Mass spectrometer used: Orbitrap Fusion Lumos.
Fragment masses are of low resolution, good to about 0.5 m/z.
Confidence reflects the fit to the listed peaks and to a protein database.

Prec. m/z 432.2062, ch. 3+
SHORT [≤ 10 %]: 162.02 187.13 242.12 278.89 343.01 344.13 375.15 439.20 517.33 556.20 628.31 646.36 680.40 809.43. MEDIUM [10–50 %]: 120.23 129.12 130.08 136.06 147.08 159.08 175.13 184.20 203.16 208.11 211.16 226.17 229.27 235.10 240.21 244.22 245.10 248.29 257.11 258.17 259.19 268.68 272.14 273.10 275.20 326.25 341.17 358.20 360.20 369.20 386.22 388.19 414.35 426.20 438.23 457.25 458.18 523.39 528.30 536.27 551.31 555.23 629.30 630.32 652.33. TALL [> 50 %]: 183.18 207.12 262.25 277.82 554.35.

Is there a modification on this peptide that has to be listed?
Yes, namely phosphorylation on S4.

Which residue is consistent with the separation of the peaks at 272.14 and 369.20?
A residue mass of 97.05, that of proline (P), matches the observed gap of 97.06.

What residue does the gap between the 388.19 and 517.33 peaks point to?
The observed gap, 129.14, agrees with the residue mass of glutamate (E), 129.04.

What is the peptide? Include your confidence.
RDPS[+79.9663]LEEIQK
Certainty: very strong, 99%

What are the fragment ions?
129.12,a1 or y1-18
147.08,y1
244.22,a2
258.17,y2-17
268.68,b4(2+)
272.14,b2
275.20,y2
369.20,b3
388.19,y3
438.23,b4-98
517.33,y4
536.27,b4
551.31,b5-98
646.36,y5
809.43,b7-98

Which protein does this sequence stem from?
Stathmin-4 (Stmn4, P63042), residues 87 to 96.

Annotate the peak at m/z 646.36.
The peak at m/z 646.36 belongs to y5, i.e. the last 5 residues (EEIQK), charge 1+.

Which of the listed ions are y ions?
y1, y2, y3, y4 and y5.